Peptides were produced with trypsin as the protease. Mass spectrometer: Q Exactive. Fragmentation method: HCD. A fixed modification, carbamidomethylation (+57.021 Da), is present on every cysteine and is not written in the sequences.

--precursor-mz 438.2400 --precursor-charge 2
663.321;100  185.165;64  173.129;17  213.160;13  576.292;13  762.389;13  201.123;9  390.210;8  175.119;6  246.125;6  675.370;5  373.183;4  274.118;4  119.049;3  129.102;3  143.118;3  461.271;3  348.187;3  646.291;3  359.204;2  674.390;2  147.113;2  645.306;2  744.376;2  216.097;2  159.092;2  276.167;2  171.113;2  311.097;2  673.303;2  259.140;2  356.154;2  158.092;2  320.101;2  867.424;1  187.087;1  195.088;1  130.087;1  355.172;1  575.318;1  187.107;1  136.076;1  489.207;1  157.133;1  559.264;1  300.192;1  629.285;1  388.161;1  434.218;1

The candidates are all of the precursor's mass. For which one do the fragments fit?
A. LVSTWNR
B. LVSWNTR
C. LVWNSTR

Best fit: B
Match counts for b and y ions: 6 for A, 8 for B and 5 for C.

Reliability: 99%
Marked peaks: 175.119 [y1]; 276.167 [y2]; 390.210 [y3]; 576.292 [y4]; 663.321 [y5]; 762.389 [y6]; 213.160 [b2]; 300.192 [b3]; 158.092 [y1-17]; 259.140 [y2-17]; 373.183 [y3-17]; 559.264 [y4-17]; 645.306 [y5-18]; 646.291 [y5-17]; 744.376 [y6-18]; 185.165 [a2]; 187.107 [int. VS]; 216.097 [int. NT]; 246.125 [int. SW-28]; 274.118 [int. SW]; 388.161 [int. SWN]; 489.207 [int. SWNT]; 159.092 [immonium W]